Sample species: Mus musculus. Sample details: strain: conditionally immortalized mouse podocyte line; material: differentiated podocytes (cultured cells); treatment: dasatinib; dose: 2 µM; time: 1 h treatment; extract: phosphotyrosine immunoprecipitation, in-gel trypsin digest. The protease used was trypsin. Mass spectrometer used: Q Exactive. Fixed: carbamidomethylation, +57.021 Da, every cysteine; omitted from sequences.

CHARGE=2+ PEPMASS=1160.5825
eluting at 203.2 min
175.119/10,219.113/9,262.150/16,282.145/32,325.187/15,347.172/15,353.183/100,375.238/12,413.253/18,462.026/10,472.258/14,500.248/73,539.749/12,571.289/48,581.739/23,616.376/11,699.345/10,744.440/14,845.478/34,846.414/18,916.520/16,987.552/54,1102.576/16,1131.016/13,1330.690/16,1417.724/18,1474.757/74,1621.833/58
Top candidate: AQFPTPFGGSLDVWAITVEER, fairly confident
Modifications: none; Theoretical neutral mass: 2319.1535 Da; Matched intensity: 33%; Bonds covered: 6 of 20; Source protein: Intersectin-1 (Itsn1, Q9Z0R4); Protein positions: 2-22; Residues whose order the peaks leave open: A1-F3, P4-G8, L11-D12, V13-E20
Fragment ions: 1474.757 y13; 500.248 int(PTPFG); 846.414 b8; 1417.724 y12; 1330.690 y11; 1102.576 y9; 347.172 b3; 472.258 int(WAIT); 175.119 y1